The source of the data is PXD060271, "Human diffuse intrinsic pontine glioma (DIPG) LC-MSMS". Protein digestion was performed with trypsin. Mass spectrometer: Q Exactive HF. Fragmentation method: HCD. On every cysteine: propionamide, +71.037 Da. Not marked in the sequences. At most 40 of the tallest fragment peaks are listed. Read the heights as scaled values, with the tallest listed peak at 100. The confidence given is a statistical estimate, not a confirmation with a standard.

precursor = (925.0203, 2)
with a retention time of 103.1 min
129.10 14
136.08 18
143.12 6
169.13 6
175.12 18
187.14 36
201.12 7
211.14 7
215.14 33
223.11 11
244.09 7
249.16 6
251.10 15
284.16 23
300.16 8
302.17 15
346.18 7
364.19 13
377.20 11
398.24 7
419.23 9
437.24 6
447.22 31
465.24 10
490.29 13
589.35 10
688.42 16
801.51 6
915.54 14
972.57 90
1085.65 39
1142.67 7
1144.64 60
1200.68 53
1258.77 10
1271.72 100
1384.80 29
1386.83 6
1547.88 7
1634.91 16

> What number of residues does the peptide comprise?
Length: 17 residues.

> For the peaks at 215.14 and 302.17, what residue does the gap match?
The peaks are 87.03 apart, matching serine (S) with residue mass 87.03.

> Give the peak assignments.
175.12 = y1; 377.20 = y3; 490.29 = y4; 589.35 = y5; 688.42 = y6; 801.51 = y7; 915.54 = y8; 972.57 = y9; 1085.65 = y10; 1200.68 = y11; 1271.72 = y12; 1384.80 = y13; 1547.88 = y14; 1634.91 = y15; 215.14 = b2; 302.17 = b3; 465.24 = b4; 284.16 = b3-H2O; 447.22 = b4-H2O; 187.14 = a2; 437.24 = a4; 201.12 = int. IS; 223.11 = int. SY-CO; 251.10 = int. SY; 300.16 = int. IAD; 346.18 = int. ISY-H2O; 364.19 = int. ISY; 398.24 = int. IGNI; 136.08 = immonium Y

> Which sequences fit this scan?
TISYIADIGNIVVLMAR
ID confidence: almost certain

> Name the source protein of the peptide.
Amyloid-beta A4 precursor protein-binding family A member 1 (APBA1, Q02410), residues 544 to 560 (shared; other genes: 1).